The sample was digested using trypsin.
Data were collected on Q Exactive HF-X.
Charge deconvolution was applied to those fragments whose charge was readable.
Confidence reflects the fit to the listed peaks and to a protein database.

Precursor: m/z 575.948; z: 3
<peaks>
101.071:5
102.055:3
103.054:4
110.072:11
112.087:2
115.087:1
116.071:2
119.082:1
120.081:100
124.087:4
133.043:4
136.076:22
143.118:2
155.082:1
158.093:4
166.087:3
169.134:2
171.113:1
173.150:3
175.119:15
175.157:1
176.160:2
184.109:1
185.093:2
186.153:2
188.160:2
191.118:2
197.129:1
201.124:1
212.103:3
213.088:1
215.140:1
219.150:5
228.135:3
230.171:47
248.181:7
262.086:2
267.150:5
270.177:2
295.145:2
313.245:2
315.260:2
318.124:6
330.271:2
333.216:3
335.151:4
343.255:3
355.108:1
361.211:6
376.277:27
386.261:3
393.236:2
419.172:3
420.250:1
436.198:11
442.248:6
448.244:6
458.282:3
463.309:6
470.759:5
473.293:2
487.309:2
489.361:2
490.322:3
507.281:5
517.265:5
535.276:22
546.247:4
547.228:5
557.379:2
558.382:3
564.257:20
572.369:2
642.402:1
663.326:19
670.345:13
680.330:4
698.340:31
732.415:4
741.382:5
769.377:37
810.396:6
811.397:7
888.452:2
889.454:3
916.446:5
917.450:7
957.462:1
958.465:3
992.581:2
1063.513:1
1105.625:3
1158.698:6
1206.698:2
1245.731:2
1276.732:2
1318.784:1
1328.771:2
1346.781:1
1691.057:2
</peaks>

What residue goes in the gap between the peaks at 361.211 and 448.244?
The difference is 87.033, which corresponds to serine (S), residue mass 87.032.

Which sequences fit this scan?
(+229.16)-MSSYAFFVQTC(+57.02)R
Est. probability: 99%
Alternative assignments: none in contention

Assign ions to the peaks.
* 120.081 = immonium F
* 230.171 = tag ion
* 769.377 = b_5
* 698.340 = b_4
* 535.276 = b_3
* 136.076 = immonium Y
* 564.257 = y_4
* 663.326 = y_5
* 175.119 = y_1
* 670.345 = a_4
* 436.198 = y_3
* 448.244 = b_2
* 810.396 = y_6
* 361.211 = b_1
* 318.124 = y_2-NH3
* 916.446 = b_6
* 741.382 = a_5
* 101.071 = immonium Q
* 517.265 = b_3-H2O
* 267.150 = int(FF-CO)
* 507.281 = a_3
* 547.228 = y_4-NH3
* 335.151 = y_2
* 680.330 = b_4-H2O
* 546.247 = y_4-H2O
* 158.093 = y_1-NH3
* 133.043 = immonium C(cam)
* 419.172 = y_3-NH3
* 333.216 = a_1
* 228.135 = int(VQ)
* 262.086 = int(TC(+57.02))
* 295.145 = int(FF)
* 112.087 = immonium R-NH3
* 888.452 = a_6
* 1063.513 = b_7
* 957.462 = y_7
* 420.250 = a_2

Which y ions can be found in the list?
y1, y2, y3, y4, y5, y6 and y7.

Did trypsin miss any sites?
None were missed.